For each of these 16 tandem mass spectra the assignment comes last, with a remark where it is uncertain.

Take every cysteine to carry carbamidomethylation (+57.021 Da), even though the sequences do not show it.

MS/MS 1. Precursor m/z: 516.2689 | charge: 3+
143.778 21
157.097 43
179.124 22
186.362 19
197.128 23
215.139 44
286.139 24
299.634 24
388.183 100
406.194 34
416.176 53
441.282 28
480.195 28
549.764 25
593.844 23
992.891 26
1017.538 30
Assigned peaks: y9 = 1017.538, b2 +VG = 157.097, b3 +E = 286.139
First choice: VGEMIGTLLAHYDK [0.60]; else something unlisted [0.40]

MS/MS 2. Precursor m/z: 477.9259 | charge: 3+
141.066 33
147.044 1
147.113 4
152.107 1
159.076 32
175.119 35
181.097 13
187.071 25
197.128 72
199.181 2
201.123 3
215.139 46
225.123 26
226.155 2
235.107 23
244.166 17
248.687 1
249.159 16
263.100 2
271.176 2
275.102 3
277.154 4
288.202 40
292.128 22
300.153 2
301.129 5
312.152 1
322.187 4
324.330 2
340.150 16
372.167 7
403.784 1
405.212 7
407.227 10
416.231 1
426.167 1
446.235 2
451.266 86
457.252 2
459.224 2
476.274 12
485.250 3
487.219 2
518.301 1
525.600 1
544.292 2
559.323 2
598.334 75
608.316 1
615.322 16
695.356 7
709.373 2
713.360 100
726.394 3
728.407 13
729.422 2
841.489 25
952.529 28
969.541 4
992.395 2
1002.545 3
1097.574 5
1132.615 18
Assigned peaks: y1 +K = 147.113, y2 +P = 244.166, y3 +Y = 407.227, y4 +H = 544.292, y5 +A = 615.322, y6 +L = 728.407, y7 +L = 841.489, y8 +Q = 969.541, y9 +Y = 1132.615, b2 +GE = 187.071, b3 +I = 300.153, y2-18 = 226.155, y8-17 = 952.529, a2 = 159.076, int(LAH) = 322.187, int(AHY) = 372.167, int(IYQ) = 405.212, int(LAHY) = 485.250
First choice: GEIYQLLAHYPK [0.99]
Modifications: none | Backbone bonds with an ion: 10 of 11 | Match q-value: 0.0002

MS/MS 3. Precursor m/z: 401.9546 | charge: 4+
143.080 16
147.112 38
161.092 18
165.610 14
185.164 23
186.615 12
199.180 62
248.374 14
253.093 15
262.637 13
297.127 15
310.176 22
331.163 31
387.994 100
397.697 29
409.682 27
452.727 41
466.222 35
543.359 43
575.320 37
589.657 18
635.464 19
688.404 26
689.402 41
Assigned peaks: y1 +K = 147.112, y2 +Y = 310.176, b2 +HD = 253.093, b6(2+) = 409.682, b7(2+) +L = 466.222, prec-17(4+) = 397.697
First choice: HDLWHELINHYK [0.90]
Modifications: none | Backbone bonds with an ion: 5 of 11 | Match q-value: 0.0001

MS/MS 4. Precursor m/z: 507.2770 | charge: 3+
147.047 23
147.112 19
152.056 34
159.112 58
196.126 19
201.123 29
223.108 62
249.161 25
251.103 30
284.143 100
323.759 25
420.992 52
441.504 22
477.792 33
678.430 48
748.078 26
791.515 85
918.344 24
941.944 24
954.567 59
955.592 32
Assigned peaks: y1 +K = 147.112, y5 = 678.430, y6 +I = 791.515, y7 +Y = 954.567, y7(2+) = 477.792
First choice: ESYSVYIYRVLK [0.90]
Modifications: none | Backbone bonds with an ion: 4 of 11 | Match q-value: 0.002

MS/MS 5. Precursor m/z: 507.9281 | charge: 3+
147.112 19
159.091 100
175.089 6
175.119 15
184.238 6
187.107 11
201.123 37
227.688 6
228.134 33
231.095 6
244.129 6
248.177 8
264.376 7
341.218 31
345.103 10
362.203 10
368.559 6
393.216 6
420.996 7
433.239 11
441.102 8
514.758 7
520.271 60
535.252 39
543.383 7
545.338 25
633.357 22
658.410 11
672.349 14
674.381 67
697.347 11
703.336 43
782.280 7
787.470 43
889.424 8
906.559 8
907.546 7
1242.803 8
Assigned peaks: y1 +K = 147.112, y4 +GTQ = 433.239, y5 +S = 520.271, y6 +L = 633.357, y13(2+) = 697.347, b2 +KD = 244.129, b5 +GSF = 535.252, b7 +PA = 703.336, b8 +W = 889.424, int(LS) = 201.123, imm W = 159.091
First choice: KDGSFPAWLSGTQK [0.99]
Modifications: none | Backbone bonds with an ion: 8 of 13 | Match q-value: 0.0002

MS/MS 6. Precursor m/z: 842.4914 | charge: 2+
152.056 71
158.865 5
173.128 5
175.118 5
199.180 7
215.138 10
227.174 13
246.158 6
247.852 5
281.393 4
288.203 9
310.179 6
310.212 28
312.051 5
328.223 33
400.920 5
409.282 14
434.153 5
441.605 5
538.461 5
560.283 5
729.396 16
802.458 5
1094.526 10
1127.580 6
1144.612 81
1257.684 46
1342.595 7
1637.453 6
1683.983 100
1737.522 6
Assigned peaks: y1 +R = 175.118, y2 +L = 288.203, y9 = 1144.612, y10 +I = 1257.684, y12(2+) +TV = 729.396, b2 +LL = 227.174, b3 +T = 328.223, y9-17 = 1127.580, b3-18 = 310.212, b4-18 = 409.282, a2 = 199.180, int(LT) = 215.138
First choice: LLTVINQTQKQELR [0.90]
Modifications: none | Backbone bonds with an ion: 6 of 13 | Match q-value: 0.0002

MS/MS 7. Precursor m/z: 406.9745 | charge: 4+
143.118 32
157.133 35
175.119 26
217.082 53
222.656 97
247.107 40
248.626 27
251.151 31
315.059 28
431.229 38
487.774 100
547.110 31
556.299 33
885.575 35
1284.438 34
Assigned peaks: y1 +R = 175.119, y3(2+) +LR = 222.656, y7(2+) = 431.229, y8(2+) +L = 487.774, y9(2+) +H = 556.299, b2 +SE = 217.082, int(IH) = 251.151
First choice: SELAIHLSNTDLRR [0.90]
Modifications: none | Backbone bonds with an ion: 6 of 13 | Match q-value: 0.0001

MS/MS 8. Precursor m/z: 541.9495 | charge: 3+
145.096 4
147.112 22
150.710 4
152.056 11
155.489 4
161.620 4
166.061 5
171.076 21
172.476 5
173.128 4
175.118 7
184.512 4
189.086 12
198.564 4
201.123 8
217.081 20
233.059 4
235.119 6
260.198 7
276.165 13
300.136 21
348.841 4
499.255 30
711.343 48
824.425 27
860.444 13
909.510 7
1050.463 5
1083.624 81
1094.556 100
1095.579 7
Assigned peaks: y1 +R = 175.118, y2 +T = 276.165, y7 = 860.444, y8(2+) +H = 499.255, y9 +P = 1094.556, b2 +TD = 217.081, a2 = 189.086
First choice: TDSLLPHNDLIETR [0.90]
Modifications: none | Backbone bonds with an ion: 6 of 13 | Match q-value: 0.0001

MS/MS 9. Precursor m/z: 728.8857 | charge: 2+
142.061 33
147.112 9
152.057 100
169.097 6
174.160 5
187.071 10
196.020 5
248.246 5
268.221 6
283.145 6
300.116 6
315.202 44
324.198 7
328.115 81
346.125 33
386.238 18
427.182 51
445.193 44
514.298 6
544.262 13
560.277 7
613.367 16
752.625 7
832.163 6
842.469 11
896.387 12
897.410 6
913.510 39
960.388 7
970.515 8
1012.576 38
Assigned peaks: y1 +K = 147.112, y3 +PA = 315.202, y4 +A = 386.238, y5 +Q = 514.298, y6 +V = 613.367, y9 +SAA = 842.469, y10 +A = 913.510, y11 +V = 1012.576, b3 +(ac)-SDT = 346.125, b4 +V = 445.193, b5 +V = 544.262, b3-18 = 328.115, b4-18 = 427.182, int(AP) = 169.097
First choice: (ac)-SDTVVASAAVQAPAK [0.99]
Modifications: acetylation on the N-terminus | Backbone bonds with an ion: 9 of 14 | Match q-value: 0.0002

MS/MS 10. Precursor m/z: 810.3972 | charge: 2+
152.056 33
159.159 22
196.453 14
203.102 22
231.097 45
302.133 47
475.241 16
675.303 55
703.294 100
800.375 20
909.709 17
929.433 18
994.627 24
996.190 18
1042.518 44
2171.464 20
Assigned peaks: y6 = 800.375, y7 +E = 929.433, y8 +L = 1042.518, b2 +TE = 231.097, b3 +A = 302.133, a2 = 203.102
First choice: TEAYLLEIYDDFK [0.90]
Modifications: none | Backbone bonds with an ion: 5 of 12 | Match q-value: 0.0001

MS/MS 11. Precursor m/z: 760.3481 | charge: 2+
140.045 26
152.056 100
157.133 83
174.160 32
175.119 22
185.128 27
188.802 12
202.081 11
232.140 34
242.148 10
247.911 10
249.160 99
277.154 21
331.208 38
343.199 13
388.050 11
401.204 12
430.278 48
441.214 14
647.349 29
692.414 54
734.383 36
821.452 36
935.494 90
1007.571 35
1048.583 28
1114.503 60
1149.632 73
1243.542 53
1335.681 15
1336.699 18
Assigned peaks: y1 +R = 175.119, y5 = 647.349, y6 +S = 734.383, y9 +GYC = 1114.503, y10 +E = 1243.542, b2 +YL = 277.154, a2 = 249.160
First choice: YLEGYCSPFLDR [0.90]
Modifications: only the fixed ones | Backbone bonds with an ion: 5 of 11 | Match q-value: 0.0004

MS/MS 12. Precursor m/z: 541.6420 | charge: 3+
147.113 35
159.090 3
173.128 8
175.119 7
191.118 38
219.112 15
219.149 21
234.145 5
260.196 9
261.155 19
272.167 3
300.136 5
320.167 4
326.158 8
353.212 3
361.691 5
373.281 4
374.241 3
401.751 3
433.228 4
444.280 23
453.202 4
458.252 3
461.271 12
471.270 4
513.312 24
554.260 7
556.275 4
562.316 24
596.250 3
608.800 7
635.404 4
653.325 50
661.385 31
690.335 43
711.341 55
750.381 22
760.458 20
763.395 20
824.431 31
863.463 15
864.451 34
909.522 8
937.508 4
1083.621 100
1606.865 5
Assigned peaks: y1 +K = 147.113, y2 +N = 261.155, y3 +I = 374.241, y4 +S = 461.271, y5 +T = 562.316, y6 +V = 661.385, y7 +V = 760.458, b5 = 554.260, b6 +V = 653.325, b7 +P = 750.381, b8 +L = 863.463, b3-18 = 320.167, a2 = 173.128
First choice: SLHSEVPLVVTSINK [0.99]
Modifications: none | Backbone bonds with an ion: 10 of 14 | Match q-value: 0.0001

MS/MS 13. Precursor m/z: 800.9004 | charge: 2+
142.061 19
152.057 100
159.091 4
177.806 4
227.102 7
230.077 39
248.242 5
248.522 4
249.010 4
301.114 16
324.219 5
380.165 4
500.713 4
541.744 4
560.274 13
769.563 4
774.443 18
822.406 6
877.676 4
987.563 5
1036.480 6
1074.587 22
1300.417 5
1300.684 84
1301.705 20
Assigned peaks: y7 = 774.443, y9 +NV = 987.563, y10 +S = 1074.587, y12 +PE = 1300.684, b2 +ND = 230.077, b3 +A = 301.114, int(PE) = 227.102
First choice: NDAPESNVNTALSIR [0.90]
Modifications: none | Backbone bonds with an ion: 5 of 14 | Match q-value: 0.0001

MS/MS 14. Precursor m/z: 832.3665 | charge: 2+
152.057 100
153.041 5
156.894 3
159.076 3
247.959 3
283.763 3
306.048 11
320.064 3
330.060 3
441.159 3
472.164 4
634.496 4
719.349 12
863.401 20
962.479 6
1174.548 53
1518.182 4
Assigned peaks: y6 = 719.349, y8 +GS = 863.401, y9 +V = 962.479, y11 +PD = 1174.548, b2 +AS = 159.076, b5-18 = 472.164
First choice: ASDSEPDVGSPMTNTR [0.90]
Modifications: none | Backbone bonds with an ion: 5 of 15 | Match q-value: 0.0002

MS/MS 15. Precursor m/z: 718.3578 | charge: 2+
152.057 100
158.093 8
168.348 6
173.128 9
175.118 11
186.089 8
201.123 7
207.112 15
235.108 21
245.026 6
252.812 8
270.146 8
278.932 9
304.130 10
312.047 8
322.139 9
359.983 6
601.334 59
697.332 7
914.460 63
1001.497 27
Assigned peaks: y1 +R = 175.118, y5 = 601.334, y8 +PTD = 914.460, y9 +S = 1001.497, b2 +AY = 235.108, b3 +S = 322.139, y1-17 = 158.093, b3-18 = 304.130, a2 = 207.112, int(SL-28) = 173.128, int(SL) = 201.123
First choice: AYSLSPTDPDTIR [0.99]
Modifications: none | Backbone bonds with an ion: 6 of 12 | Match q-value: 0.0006

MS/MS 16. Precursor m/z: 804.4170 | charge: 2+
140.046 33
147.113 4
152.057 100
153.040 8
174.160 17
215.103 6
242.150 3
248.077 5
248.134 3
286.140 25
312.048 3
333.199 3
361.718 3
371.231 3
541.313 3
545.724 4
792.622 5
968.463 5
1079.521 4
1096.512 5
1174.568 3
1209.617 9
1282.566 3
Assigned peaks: y1 +K = 147.113, y8 = 968.463, y9 +Q = 1096.512, y10 +L = 1209.617, b2 +VD = 215.103, b3 +A = 286.140, y9-17 = 1079.521
First choice: VDAILQYSQLNESK [0.90]
Modifications: none | Backbone bonds with an ion: 6 of 13 | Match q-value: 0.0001

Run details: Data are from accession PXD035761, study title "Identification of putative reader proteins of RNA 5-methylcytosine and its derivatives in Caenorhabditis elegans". Origin (species): Caenorhabditis elegans. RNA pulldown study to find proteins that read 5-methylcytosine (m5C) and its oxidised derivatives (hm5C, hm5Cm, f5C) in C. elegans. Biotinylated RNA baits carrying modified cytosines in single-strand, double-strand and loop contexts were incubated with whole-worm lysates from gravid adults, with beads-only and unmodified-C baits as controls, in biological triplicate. Digestion was done with trypsin. Instrument: Q Exactive. Multiply charged fragments may be listed at their singly charged m/z, since the data were charge-deconvoluted.